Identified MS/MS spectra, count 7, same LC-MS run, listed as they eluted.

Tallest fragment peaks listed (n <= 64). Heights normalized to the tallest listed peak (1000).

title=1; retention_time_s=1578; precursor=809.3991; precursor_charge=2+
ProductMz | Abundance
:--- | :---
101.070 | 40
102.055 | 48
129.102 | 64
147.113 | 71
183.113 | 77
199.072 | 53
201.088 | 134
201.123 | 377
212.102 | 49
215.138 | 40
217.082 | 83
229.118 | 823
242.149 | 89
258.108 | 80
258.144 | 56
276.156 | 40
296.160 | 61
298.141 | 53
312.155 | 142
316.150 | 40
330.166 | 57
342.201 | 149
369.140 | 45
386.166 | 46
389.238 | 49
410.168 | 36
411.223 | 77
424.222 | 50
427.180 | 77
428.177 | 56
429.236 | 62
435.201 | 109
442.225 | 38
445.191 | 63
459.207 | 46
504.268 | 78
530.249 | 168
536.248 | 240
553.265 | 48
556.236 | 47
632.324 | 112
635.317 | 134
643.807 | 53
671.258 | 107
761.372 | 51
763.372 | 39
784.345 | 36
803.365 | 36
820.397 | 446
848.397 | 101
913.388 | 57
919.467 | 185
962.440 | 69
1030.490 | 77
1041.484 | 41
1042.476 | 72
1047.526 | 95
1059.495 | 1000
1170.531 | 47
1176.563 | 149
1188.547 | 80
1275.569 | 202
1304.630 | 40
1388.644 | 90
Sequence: AQ(+0.98)LQEQVGQVTC(+57.02)QK [high]
Share of listed intensity explained: 31%
Backbone bonds with an ion: 11 of 13
Interpreted peaks: 147.113 y1, 435.201 y3, 536.248 y4, 635.317 y5, 763.372 y6, 820.397 y7, 919.467 y8, 1047.526 y9, 1176.563 y10, 1304.630 y11, 201.088 b2, 442.225 b4, 129.102 y1-H2O, 258.144 y2-NH3, 803.365 y7-NH3, 1030.490 y9-NH3, 643.807 y11-H2O^2, 296.160 b3-H2O, 424.222 b4-H2O, 553.265 b5-H2O, 386.166 int. QEQ, 101.070 immonium Q, 102.055 immonium E

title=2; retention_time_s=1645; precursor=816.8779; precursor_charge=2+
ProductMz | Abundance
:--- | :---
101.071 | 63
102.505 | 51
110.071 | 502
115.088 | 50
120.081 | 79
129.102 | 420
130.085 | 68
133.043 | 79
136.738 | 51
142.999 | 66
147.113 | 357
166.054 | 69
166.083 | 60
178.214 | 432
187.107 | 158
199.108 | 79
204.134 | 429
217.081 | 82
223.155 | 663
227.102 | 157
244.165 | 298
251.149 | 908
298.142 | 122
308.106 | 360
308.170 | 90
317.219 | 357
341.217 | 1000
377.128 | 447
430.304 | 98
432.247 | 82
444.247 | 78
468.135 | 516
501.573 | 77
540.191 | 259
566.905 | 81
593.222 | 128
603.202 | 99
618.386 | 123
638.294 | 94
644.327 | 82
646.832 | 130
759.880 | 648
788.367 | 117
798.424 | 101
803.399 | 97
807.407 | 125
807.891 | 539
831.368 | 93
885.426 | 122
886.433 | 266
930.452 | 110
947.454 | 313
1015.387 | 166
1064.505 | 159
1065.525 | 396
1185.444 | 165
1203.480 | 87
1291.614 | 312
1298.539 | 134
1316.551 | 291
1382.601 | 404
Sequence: LGHC(+57.02)TDTDDTSLLGK [fairly high] / LHGC(+57.02)TDTDDTSLLGK [very low]
Share of listed intensity explained: 31%
Backbone bonds with an ion: 7 of 14
Termini: one end was not made by the enzyme
Interpreted peaks (first sequence): 147.113 y1, 204.134 y2, 317.219 y3, 430.304 y4, 618.386 y6, 1064.505 y10, 308.170 b3, 1015.387 b9, 1203.480 b11, 1316.551 b12, 129.102 y1-H2O, 130.085 y1-NH3, 187.107 y2-NH3, 1185.444 b11-H2O, 593.222 b11-H2O^2, 1298.539 b12-H2O, 807.891 parent-H2O^2, 110.071 immonium H, 133.043 immonium C(cam)

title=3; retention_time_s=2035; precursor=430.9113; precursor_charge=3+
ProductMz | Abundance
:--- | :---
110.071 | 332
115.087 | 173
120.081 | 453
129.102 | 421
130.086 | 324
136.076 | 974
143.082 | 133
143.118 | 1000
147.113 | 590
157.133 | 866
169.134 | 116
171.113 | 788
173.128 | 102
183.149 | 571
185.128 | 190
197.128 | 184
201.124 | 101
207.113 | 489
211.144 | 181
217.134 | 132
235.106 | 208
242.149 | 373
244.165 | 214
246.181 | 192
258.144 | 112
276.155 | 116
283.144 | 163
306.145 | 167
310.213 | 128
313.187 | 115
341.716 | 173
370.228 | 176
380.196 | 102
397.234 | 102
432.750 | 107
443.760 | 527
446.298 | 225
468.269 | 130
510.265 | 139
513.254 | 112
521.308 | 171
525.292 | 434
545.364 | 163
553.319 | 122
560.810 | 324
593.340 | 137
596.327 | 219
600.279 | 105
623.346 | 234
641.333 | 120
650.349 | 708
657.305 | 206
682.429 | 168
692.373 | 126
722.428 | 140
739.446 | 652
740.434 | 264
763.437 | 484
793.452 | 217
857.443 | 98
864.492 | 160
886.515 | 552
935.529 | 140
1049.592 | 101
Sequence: VAAYFGHVSLVK [high]
Share of listed intensity explained: 59%
Backbone bonds with an ion: 10 of 11
Termini: one end was not made by the enzyme
Interpreted peaks: 147.113 y1, 246.181 y2, 446.298 y4, 545.364 y5, 682.429 y6, 341.716 y6^2, 739.446 y7, 370.228 y7^2, 886.515 y8, 443.760 y8^2, 525.292 y9^2, 560.810 y10^2, 596.327 y11^2, 171.113 b2, 242.149 b3, 129.102 y1-H2O, 130.086 y1-NH3, 143.118 a2, 115.087 int. AA-CO, 143.082 int. AA, 173.128 int. SL-CO, 201.124 int. SL, 207.113 int. AY-CO, 235.106 int. AY, 306.145 int. AAY, 110.071 immonium H, 120.081 immonium F, 136.076 immonium Y

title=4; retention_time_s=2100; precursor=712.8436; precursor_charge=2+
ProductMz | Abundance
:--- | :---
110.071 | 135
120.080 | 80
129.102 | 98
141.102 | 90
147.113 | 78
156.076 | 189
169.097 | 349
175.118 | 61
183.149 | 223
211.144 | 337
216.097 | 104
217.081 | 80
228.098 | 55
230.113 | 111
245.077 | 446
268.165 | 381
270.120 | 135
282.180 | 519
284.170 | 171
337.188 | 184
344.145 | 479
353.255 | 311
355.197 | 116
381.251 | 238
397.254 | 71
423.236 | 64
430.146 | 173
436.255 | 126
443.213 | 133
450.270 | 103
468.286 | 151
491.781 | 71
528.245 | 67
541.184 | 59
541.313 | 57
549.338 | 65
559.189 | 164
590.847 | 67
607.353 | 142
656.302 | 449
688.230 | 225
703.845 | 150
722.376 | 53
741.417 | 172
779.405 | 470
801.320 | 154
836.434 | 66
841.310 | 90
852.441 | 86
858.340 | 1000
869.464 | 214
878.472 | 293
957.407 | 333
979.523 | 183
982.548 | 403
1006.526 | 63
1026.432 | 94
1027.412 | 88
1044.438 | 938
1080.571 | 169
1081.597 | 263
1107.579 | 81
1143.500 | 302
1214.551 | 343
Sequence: LPAVSVGLEEC(+57.02)NH [high]
Share of listed intensity explained: 60%
Backbone bonds with an ion: 12 of 12
Termini: one end was not made by the enzyme
Interpreted peaks: 156.076 y1, 270.120 y2, 430.146 y3, 559.189 y4, 688.230 y5, 801.320 y6, 858.340 y7, 957.407 y8, 1044.438 y9, 1143.500 y10, 1214.551 y11, 656.302 y12^2, 211.144 b2, 282.180 b3, 381.251 b4, 468.286 b5, 541.184 y4-H2O, 841.310 y7-NH3, 1026.432 y9-H2O, 1027.412 y9-NH3, 450.270 b5-H2O, 549.338 b6-H2O, 183.149 a2, 353.255 a4, 703.845 parent-H2O^2, 141.102 int. PA-CO, 169.097 int. PA, 268.165 int. PAV, 355.197 int. PAVS, 110.071 immonium H

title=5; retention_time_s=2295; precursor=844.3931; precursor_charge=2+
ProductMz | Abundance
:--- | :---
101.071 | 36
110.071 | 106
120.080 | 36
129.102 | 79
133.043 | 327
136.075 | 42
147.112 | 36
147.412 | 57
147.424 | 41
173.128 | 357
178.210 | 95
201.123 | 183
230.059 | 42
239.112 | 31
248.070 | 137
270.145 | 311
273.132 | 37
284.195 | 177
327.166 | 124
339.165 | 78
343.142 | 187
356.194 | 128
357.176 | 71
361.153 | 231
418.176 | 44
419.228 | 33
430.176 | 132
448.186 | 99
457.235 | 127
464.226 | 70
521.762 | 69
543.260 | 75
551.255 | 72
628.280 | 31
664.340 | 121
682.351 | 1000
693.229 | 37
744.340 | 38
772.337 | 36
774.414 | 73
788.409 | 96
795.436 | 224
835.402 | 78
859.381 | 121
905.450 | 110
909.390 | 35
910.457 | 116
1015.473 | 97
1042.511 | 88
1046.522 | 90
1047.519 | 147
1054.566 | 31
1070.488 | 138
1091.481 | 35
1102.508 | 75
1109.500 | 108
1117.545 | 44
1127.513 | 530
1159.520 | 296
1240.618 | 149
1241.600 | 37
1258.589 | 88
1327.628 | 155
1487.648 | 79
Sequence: SIC(+57.02)SLGC(+57.02)DLPQTHSL [high]
Share of listed intensity explained: 64%
Backbone bonds with an ion: 10 of 14
Termini: one end was not made by the enzyme
Interpreted peaks: 356.194 y3, 457.235 y4, 682.351 y6, 795.436 y7, 910.457 y8, 1070.488 y9, 1127.513 y10, 1240.618 y11, 1327.628 y12, 1487.648 y13, 744.340 y13^2, 201.123 b2, 361.153 b3, 448.186 b4, 1109.500 y10-H2O, 343.142 b3-H2O, 430.176 b4-H2O, 543.260 b5-H2O, 173.128 a2, 835.402 parent-H2O^2, 230.059 int. C(+57.02)S-H2O, 239.112 int. TH, 248.070 int. C(+57.02)S, 327.166 int. PQT, 418.176 int. C(+57.02)SLG, 464.226 int. PQTH, 551.255 int. PQTHS, 101.071 immonium Q, 110.071 immonium H, 133.043 immonium C(cam)

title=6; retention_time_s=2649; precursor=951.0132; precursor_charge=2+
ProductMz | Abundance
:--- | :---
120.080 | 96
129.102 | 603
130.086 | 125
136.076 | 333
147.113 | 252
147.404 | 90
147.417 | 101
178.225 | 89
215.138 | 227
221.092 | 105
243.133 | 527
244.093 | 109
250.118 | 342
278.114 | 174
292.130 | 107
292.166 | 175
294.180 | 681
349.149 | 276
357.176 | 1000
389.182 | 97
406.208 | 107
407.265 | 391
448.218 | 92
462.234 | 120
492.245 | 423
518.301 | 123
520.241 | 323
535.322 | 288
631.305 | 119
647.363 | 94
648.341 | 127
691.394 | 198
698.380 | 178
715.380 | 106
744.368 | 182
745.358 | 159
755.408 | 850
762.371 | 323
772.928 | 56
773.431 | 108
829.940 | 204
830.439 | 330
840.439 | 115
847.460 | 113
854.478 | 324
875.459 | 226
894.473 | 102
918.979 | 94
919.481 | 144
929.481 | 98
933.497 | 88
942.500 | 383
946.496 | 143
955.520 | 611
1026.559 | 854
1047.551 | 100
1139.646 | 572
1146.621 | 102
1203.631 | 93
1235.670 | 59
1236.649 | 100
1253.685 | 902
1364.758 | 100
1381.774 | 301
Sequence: LENYKNLATVGYQLFK [high]
Share of listed intensity explained: 93%
Backbone bonds with an ion: 15 of 15
Interpreted peaks: 147.113 y1, 294.180 y2, 407.265 y3, 535.322 y4, 698.380 y5, 755.408 y6, 854.478 y7, 955.520 y8, 1026.559 y9, 1139.646 y10, 1253.685 y11, 1381.774 y12, 691.394 y12^2, 772.928 y13^2, 829.940 y14^2, 894.473 y15^2, 243.133 b2, 357.176 b3, 520.241 b4, 648.341 b5, 762.371 b6, 875.459 b7, 946.496 b8, 1047.551 b9, 1146.621 b10, 1203.631 b11, 129.102 y1-H2O, 130.086 y1-NH3, 518.301 y4-NH3, 1235.670 y11-H2O, 1236.649 y11-NH3, 1364.758 y12-NH3, 631.305 b5-NH3, 744.368 b6-H2O, 745.358 b6-NH3, 929.481 b8-NH3, 215.138 a2, 492.245 a4, 847.460 a7, 942.500 parent-NH3^2, 221.092 int. GY, 244.093 int. EN, 250.118 int. NY-CO, 278.114 int. NY, 292.130 int. YQ, 292.166 int. YK, 349.149 int. GYQ, 406.208 int. NYK, 448.218 int. VGYQ, 462.234 int. GYQL, 120.080 immonium F, 136.076 immonium Y, 830.439 y14^2 isotope

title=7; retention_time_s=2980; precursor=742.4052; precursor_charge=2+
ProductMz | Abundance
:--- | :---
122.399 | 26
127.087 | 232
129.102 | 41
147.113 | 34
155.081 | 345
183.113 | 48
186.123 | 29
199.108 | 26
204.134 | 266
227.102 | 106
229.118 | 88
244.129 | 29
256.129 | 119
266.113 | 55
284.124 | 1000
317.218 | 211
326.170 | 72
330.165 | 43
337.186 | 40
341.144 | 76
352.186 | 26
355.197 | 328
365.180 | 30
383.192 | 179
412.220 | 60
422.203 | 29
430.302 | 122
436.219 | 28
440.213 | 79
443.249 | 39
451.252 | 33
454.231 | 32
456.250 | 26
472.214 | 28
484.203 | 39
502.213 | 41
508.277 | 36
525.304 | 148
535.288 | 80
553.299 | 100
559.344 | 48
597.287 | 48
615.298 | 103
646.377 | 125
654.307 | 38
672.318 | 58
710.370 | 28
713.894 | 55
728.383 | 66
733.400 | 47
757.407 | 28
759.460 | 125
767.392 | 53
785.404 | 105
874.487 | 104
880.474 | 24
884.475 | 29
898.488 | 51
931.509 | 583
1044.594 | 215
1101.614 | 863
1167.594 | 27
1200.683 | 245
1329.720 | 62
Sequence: GPEVGLGDLSEIIGK [high]
Share of listed intensity explained: 85%
Backbone bonds with an ion: 14 of 14
Termini: one end was not made by the enzyme
Interpreted peaks: 147.113 y1, 204.134 y2, 317.218 y3, 430.302 y4, 559.344 y5, 646.377 y6, 759.460 y7, 874.487 y8, 931.509 y9, 1044.594 y10, 1101.614 y11, 1200.683 y12, 1329.720 y13, 713.894 y14^2, 155.081 b2, 284.124 b3, 383.192 b4, 440.213 b5, 553.299 b6, 1167.594 b12, 129.102 y1-H2O, 186.123 y2-H2O, 266.113 b3-H2O, 365.180 b4-H2O, 422.203 b5-H2O, 535.288 b6-H2O, 127.087 a2, 256.129 a3, 355.197 a4, 412.220 a5, 525.304 a6, 733.400 parent-H2O^2, 199.108 int. PE-CO, 227.102 int. PE, 229.118 int. EV, 326.170 int. PEV, 330.165 int. LSE, 443.249 int. LSEI

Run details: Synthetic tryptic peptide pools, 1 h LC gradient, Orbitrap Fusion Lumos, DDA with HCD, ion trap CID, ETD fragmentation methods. Frag. method: HCD. Material: synthetic peptides.